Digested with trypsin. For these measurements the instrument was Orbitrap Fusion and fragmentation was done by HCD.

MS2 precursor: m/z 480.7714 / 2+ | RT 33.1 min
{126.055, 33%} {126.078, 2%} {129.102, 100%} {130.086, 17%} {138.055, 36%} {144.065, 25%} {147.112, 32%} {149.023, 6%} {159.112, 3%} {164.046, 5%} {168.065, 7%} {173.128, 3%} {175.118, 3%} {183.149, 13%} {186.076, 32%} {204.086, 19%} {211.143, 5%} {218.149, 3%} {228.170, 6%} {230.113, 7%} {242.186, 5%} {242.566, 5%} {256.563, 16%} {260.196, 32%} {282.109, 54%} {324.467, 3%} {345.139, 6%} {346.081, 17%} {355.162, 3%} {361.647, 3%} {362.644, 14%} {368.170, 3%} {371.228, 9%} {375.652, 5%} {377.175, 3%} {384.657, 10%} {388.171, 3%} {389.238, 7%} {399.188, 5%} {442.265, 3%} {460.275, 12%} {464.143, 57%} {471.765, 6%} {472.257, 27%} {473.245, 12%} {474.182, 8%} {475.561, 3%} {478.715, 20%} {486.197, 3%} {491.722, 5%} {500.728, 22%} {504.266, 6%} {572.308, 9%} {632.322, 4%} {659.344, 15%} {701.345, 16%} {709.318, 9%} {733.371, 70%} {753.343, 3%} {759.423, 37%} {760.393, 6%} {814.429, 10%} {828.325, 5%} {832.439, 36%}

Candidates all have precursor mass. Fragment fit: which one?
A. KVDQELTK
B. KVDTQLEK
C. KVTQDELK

Best fit: C
Looking at matched b and y ions, we get 5 for A, 7 for B and 10 for C.

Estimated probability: 0.99
Peak annotations: y1 147.112 | y2 260.196 | y3 389.238 | y4 504.266 | y5 632.322 | y6 733.371 | y7 832.439 | b2 228.170 | b6 701.345 | b7 814.429 | y1-H2O 129.102 | y1-NH3 130.086 | y2-H2O 242.186 | y3-H2O 371.228 | b2-NH3 211.143 | p-H2O^2 471.765 | p-NH3^2 472.257 | internal-TQD 345.139 | internal-TQDE 474.182